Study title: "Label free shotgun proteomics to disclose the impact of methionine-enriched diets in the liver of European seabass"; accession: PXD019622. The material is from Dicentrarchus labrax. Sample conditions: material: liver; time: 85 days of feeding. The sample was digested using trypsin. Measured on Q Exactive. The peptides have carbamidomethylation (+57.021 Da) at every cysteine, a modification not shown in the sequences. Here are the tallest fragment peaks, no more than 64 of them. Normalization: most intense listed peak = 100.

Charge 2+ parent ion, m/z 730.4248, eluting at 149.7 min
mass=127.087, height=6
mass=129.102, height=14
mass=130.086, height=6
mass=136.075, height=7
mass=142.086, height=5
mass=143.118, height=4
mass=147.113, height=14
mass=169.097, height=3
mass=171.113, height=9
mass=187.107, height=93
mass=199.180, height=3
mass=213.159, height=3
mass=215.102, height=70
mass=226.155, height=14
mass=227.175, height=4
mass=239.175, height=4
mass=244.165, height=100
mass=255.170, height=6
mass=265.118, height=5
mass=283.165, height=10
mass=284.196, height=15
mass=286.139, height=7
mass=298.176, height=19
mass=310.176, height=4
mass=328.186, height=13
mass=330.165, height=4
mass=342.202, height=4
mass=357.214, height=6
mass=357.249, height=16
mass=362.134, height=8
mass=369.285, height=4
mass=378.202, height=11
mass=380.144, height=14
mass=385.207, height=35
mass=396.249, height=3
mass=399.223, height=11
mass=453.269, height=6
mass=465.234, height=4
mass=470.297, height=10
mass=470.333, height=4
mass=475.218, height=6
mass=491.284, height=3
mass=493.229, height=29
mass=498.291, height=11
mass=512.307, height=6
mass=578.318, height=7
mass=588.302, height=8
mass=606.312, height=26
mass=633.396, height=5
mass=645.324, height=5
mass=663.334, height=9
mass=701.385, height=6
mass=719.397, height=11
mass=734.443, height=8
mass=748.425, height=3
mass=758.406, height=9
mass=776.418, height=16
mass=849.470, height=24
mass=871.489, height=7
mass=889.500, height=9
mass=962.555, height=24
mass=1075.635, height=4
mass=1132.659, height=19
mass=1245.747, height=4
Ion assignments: 129.102 (y1-18); 130.086 (y1-17); 136.075 (immonium Y); 143.118 (internal LG-28); 147.113 (y1); 171.113 (internal LG); 187.107 (a2); 199.180 (internal LL-28); 213.159 (internal VL); 215.102 (b2); 226.155 (y2-18); 227.175 (internal LL); 244.165 (y2); 265.118 (internal TY); 284.196 (internal LGL); 310.176 (b3-18); 328.186 (b3); 330.165 (internal LDT); 342.202 (internal LLD); 357.214 (a4); 357.249 (y3); 362.134 (internal DTY-18); 378.202 (internal TYL); 380.144 (internal DTY); 385.207 (b4); 399.223 (internal GLLD); 470.297 (a5); 470.333 (y4); 491.284 (internal TYLI); 493.229 (internal LDTY); 498.291 (b5); 633.396 (y5); 734.443 (y6); 849.470 (y7); 962.555 (y8); 1075.635 (y9); 1132.659 (y10); 1245.747 (y11)
Rank 1: DVLGLLDTYLIPK
Posterior probability: 99%
Formula: C69H114N14O20; Theoretical neutral mass: 1458.8334 Da; Bonds covered: 11 of 12; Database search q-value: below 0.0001; Precursor neutral mass: 1458.835 Da